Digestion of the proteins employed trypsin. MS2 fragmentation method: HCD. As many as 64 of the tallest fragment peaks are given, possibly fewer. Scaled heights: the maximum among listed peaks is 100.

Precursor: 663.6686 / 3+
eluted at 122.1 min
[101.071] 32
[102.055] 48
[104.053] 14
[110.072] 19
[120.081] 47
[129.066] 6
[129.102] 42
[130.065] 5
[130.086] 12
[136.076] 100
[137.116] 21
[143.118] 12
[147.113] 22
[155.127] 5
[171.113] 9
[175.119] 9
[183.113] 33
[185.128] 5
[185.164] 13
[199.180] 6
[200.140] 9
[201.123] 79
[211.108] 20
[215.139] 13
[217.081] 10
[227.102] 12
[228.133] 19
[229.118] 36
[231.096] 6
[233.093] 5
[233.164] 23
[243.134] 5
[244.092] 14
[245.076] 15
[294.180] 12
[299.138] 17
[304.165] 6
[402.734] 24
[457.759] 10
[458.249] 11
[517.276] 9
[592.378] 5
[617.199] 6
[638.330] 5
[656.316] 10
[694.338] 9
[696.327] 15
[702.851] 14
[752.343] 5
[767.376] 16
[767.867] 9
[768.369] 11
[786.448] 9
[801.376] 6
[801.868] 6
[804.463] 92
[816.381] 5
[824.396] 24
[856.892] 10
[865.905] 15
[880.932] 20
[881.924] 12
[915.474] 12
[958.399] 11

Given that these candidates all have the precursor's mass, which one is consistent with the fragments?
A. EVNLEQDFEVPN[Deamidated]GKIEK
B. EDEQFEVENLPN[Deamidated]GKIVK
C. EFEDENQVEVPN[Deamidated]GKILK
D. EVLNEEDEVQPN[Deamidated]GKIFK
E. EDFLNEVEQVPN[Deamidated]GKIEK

Answer: D, EVLNEEDEVQPN[Deamidated]GKIFK. The number of matched b and y ions is 6 for A, 2 for B, 1 for C, 12 for D and 3 for E.

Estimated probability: 99%
Ion assignments:
101.071  immonium Q
102.055  a1
120.081  immonium F
129.102  y1-18
130.086  y1-17
147.113  y1
200.140  internal LN-28
201.123  a2
211.108  b2-18
217.081  internal ED-28
228.133  internal LN
229.118  b2
244.092  internal NE
245.076  internal ED
294.180  y2
402.734  y7^2
458.249  y8-17^2
592.378  y5
638.330  y11^2
694.338  y12-17^2
696.327  b6-18
702.851  y12^2
767.376  y13^2
804.463  y7
824.396  y14^2
880.932  y15^2
958.399  b8